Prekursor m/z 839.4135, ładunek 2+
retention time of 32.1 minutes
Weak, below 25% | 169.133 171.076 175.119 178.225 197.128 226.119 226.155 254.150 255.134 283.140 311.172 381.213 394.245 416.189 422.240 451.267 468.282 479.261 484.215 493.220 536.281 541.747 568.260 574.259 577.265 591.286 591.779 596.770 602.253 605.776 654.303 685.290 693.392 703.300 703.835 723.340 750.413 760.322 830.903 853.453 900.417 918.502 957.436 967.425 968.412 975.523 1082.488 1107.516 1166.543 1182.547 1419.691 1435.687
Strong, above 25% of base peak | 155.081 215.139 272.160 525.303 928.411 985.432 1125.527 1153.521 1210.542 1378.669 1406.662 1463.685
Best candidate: SGDRGETGPAGPAGPVGPV, 99%
Calculated monoisotopic mass: 1676.8118 Da
Precursor error: +0.4 ppm
Matched intensity: 92%
Protein: Collagen alpha-1(I) chain (COL1A1, P02452)
Location: 1063-1081
Neutral mass: 1676.812 Da
Cleavage: one end was not made by the enzyme
Order not shown by the fragments: S1-R4, G5-E6, P9-A10, P18-V19
Annotated peaks: 1210.542: b14; 215.139: y2; 1378.669: a16; 272.160: y3; 1463.685: b17; 985.432: b11; 1406.662: b16; 1153.521: b13; 1125.527: a13; 155.081: internal GP; 928.411: b10; 525.303: y6; 468.282: y5; 900.417: a10; 1182.547: a14; 602.253: b6; 254.150: y3-H2O; 605.776: b14^2; 750.413: y9; 693.392: y8; 1435.687: a17; 479.261: internal PAGPVG; 760.322: b8; 703.300: b7; 226.119: internal GPA; 957.436: a11; 493.220: b11^2; 596.770: b14-H2O^2; 541.747: b12^2; 577.265: b13^2; 975.523: y12; 197.128: y2-H2O; 918.502: y11; 422.240: internal PAGPV; 967.425: b11-H2O; 416.189: b4; 311.172: internal GPVG; 283.140: internal GPAG; 484.215: b11-H2O^2; 568.260: b13-H2O^2; 654.303: b15^2; 574.259: a6; 1082.488: b12; 685.290: b7-H2O; 830.903: parent-NH3^2; 723.340: b17-H2O^2; 703.835: b16^2; 968.412: b11-NH3

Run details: The sample originates from Homo sapiens. Proteins were cut into peptides with trypsin. Instrument: Orbitrap Fusion Lumos, HCD.